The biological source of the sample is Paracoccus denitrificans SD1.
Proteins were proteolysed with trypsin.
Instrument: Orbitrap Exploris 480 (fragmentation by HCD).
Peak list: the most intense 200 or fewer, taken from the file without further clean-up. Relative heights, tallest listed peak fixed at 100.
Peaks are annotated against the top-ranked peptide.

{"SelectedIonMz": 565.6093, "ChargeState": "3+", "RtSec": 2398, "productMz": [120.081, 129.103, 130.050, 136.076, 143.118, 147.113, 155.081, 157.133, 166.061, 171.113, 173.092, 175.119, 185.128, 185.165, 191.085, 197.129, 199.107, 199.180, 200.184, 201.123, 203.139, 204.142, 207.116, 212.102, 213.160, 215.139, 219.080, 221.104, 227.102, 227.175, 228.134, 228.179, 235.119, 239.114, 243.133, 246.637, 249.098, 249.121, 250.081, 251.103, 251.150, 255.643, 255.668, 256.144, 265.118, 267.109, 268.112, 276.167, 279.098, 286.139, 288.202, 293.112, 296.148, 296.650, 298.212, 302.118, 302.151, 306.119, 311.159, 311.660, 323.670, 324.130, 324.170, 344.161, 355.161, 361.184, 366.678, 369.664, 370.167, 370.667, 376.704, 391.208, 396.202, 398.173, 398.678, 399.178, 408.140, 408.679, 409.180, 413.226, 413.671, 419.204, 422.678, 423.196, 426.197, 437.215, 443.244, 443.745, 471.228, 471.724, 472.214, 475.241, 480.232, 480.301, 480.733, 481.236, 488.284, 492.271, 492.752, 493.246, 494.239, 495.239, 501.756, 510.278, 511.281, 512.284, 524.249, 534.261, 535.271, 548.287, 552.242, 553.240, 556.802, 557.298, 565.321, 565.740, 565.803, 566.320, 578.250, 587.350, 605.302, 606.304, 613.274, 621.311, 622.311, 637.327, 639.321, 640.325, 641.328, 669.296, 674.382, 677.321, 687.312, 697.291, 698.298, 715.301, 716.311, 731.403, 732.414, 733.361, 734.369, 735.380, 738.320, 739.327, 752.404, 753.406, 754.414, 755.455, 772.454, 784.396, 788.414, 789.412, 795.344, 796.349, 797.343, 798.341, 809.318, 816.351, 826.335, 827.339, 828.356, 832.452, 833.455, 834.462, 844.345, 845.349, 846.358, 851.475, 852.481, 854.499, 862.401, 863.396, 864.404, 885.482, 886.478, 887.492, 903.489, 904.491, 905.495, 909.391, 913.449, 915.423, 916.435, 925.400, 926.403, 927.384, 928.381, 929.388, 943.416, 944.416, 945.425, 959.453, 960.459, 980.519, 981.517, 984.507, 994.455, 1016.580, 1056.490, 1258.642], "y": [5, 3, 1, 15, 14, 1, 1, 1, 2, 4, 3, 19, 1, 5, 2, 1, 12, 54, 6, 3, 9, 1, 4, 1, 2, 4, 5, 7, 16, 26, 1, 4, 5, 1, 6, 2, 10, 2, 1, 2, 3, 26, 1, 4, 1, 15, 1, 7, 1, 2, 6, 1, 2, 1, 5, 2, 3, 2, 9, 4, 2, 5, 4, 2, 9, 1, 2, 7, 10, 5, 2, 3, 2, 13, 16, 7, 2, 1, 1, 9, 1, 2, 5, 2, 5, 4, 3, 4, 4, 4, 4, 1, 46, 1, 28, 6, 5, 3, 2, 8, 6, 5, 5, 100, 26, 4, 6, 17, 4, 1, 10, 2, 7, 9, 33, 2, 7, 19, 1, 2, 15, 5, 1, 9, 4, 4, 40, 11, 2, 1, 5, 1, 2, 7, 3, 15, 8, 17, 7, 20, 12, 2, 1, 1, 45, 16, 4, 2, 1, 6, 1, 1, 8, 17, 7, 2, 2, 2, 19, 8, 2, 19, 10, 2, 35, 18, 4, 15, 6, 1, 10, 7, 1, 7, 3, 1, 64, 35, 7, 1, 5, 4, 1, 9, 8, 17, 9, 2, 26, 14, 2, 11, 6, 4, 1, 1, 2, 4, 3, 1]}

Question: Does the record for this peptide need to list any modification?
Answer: No, none to report.

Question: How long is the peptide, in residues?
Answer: Peptide length = 14 residues.

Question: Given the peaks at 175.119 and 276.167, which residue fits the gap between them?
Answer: Gap: 101.048 | Match: threonine (T) | Residue mass: 101.048

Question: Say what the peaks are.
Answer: y(1) 175.12; y(2) 276.17; y(3) 413.23; y(3) 2+ 207.12; y(4) 510.28; y(4) 2+ 255.64; y(5) 639.32; y(6) 752.40; y(6) 2+ 376.70; y(7) 851.48; y(8) 980.52; b(2) 267.11; b(3) 324.13; b(4) 437.22; b(5) 552.24; b(6) 715.30; b(7) 844.35; b(7) 2+ 422.68; b(8) 943.42; b(8) 2+ 472.21; b(9) 1056.49; y(3)-NH3 396.20; y(4)-H2O 492.27; y(4)-H2O 2+ 246.64; y(5)-H2O 621.31; y(5)-H2O 2+ 311.16; b(2)-H2O 249.10; b(3)-H2O 306.12; b(4)-H2O 419.20; b(6)-H2O 697.29; b(7)-H2O 826.34; b(7)-H2O 2+ 413.67; b(8)-H2O 925.40; a(2) 239.11; a(5) 524.25; a(6) 687.31; a(7) 816.35; a(8) 915.42; internal GL-CO 143.12; internal GL 171.11; internal VI-CO 185.17; internal EP-CO 199.11; internal VI 213.16; internal IE-CO 215.14; internal EP 227.10; internal PH 235.12; internal IE 243.13; internal DY-CO 251.10; internal YE-CO 265.12; internal DY 279.10; internal GLD 286.14; internal YE 293.11; internal DYE 408.14; internal HGLD 423.20; immonium Y 136.08; y(4) 2+ isotope 256.14; b(2) isotope 268.11; y(5)-H2O 2+ isotope 311.66; y(4) isotope 511.28; y(4) 2nd isotope 512.28; y(5)-H2O isotope 622.31; y(5) isotope 640.33; y(5) 2nd isotope 641.33; b(6)-H2O isotope 698.30; b(6) isotope 716.31; y(6) isotope 753.41; y(6) 2nd isotope 754.41; b(7)-H2O isotope 827.34; b(7) isotope 845.35; b(7) 2nd isotope 846.36; y(7) isotope 852.48; b(8)-H2O isotope 926.40; b(8) isotope 944.42; b(8) 2nd isotope 945.43; y(8) isotope 981.52

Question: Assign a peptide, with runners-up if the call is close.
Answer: EHGLDYEVIEPHTR (prob. 99%)
Probable second peptide in the scan: IIATGSVAEIR (2+), giving b(2) 227.18; y(2) 288.20; b(3) 298.21; y(4) 488.28; y(5) 587.35; y(6) 674.38; y(7) 731.40; y(8) 832.45; y(9) 903.49; y(10) 1016.58